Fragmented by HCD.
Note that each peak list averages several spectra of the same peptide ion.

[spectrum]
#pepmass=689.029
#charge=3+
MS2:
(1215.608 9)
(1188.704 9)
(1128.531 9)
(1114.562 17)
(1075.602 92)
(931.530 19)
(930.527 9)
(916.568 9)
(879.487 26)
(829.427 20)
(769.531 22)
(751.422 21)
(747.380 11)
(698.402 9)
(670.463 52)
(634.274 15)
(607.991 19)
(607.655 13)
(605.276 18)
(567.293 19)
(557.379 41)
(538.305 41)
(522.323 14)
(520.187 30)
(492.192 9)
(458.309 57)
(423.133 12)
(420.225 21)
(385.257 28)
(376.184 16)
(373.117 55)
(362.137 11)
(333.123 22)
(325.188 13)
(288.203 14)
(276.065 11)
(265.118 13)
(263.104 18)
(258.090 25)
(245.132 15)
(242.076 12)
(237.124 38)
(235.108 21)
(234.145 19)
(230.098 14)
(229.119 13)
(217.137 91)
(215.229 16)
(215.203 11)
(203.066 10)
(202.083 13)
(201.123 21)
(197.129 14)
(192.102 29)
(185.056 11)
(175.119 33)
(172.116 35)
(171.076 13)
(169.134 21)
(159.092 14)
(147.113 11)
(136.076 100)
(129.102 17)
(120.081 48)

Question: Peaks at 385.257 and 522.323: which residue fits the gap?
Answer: The residue mass of histidine (H) is 137.059, which matches the gap of 137.066.

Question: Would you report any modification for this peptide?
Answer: Yes. Modification(s): carbamidomethylation on C4 and methylation on Q13.

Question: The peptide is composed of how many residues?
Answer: 17 amino acid residues.

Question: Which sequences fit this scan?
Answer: MIPC(cam)DFLIPVQSQ(me)HPIR [0.99]

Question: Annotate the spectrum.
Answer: {"1075.602": "y9", "217.137": "a2", "373.117": "PC(cam)D internal", "120.081": "immonium F", "538.305": "y9++", "175.119": "y1", "520.187": "PC(cam)DF internal", "385.257": "y3", "879.487": "y7", "751.422": "y6", "607.991": "y15+++ 13C", "376.184": "DFL internal", "245.132": "b2", "522.323": "y4", "288.203": "y2", "607.655": "y15+++", "325.188": "PVQ internal", "423.133": "C(cam)DF internal"}